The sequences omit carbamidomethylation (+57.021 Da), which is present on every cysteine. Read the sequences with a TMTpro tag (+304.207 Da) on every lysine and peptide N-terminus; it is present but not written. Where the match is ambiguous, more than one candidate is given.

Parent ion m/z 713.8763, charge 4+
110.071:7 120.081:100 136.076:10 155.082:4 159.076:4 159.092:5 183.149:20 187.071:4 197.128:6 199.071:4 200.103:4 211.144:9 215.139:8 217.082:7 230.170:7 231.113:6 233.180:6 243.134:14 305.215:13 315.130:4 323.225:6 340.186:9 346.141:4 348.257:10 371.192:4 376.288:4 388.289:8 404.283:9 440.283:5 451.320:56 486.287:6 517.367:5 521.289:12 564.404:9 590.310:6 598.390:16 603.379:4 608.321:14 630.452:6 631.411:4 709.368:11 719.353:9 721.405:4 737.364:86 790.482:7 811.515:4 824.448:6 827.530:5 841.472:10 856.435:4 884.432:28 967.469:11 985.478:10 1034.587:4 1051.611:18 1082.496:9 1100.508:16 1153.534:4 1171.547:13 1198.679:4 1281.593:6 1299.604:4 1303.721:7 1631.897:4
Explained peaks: 120.081 immonium F; 737.364 b4; 451.320 y1; 884.432 b5; 183.149 int(PL-CO); 1051.611 y6; 598.390 y2; 1100.508 b7; 608.321 b3; 243.134 int(LE); 305.215 tag ion; 1171.547 b8; 521.289 b2; 967.469 b6-H2O; 709.368 precursor-H2O⁴⁺; 841.472 y4; 985.478 b6; 1082.496 b7-H2O; 340.186 int(PLE); 211.144 int(PL); 719.353 b4-H2O; 215.139 int(LE-CO); 217.082 int(SE); 1281.593 b9-H2O; 824.448 y4-NH3; 590.310 b3-H2O; 371.192 int(QLE); 199.071 int(SE-H2O); 856.435 a5; 159.076 int(DA-CO); 200.103 int(AQ); 1153.534 b8-H2O; 1198.679 y7; 1034.587 y6-NH3; 1299.604 b9; 187.071 int(DA); 315.130 int(DAQ)
Candidates:
#1 TDSEFTDAQLEIFPLENFK 99%
Chemical formula: C118[13C]14H200N24[15N]4O41
Calculated mass: 2851.4777 Da
Precursor error: -0.6 ppm
Explained intensity: 78%
Bond coverage: 13 of 18
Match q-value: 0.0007
Observed mass: 2851.476 Da
Order taken from the database: T1-D2, L10-I12, P14-L15, E16-N17

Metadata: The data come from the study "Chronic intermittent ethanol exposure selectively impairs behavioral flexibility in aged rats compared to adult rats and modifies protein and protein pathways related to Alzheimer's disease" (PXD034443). Sample organism: Rattus norvegicus. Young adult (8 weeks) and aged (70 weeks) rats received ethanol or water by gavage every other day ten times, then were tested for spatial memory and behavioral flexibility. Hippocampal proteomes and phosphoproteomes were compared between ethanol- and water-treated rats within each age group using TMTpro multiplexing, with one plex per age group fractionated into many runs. enzyme=trypsin. The peptides were measured on Q Exactive HF.